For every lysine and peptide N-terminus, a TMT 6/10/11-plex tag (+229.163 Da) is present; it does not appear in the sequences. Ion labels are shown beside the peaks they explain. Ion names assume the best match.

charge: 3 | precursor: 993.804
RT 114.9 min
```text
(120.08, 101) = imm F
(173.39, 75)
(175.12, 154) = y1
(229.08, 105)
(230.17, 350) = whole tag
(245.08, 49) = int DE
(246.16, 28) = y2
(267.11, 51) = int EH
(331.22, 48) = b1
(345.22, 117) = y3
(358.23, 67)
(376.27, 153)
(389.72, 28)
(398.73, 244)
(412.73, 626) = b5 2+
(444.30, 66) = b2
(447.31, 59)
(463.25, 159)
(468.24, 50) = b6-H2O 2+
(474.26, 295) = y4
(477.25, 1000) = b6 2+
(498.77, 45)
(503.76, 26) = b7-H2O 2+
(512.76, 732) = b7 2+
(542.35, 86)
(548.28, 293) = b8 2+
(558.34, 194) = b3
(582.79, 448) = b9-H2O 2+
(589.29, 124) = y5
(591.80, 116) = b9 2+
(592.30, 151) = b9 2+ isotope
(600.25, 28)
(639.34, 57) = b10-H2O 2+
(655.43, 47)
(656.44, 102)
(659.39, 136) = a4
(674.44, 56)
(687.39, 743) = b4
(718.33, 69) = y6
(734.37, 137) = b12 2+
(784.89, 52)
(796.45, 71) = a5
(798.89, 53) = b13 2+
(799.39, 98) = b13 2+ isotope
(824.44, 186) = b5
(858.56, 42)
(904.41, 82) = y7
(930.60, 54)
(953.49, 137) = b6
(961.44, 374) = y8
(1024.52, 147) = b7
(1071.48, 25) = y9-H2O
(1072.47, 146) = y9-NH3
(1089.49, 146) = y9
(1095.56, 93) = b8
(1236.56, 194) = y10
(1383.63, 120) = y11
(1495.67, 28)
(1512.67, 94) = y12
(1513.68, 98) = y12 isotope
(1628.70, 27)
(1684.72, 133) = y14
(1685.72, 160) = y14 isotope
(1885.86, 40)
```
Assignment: TLNEHEAASLGDEFFQGWEDEVAR
How sure: near certain
Runners-up: none
Mods: only the fixed ones | Calculated monoisotopic mass: 2978.3885 Da | Explained intensity: 85% | Bonds covered: 22 of 23 | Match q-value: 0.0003 | Protein: LD28489p (CG17338, Q8MT77) | Residues: 45-68 | Protein's organism: Drosophila melanogaster

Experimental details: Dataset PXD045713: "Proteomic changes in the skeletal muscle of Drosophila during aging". Sample from Drosophila melanogaster. Sample conditions: run type: fraction series; strain: w1118; material: thorax (skeletal muscle), male; mixed conditions: age 1 week and 8 weeks; fraction: 4. The proteins underwent trypsin digestion. Spectra were recorded on Orbitrap Fusion using HCD fragmentation.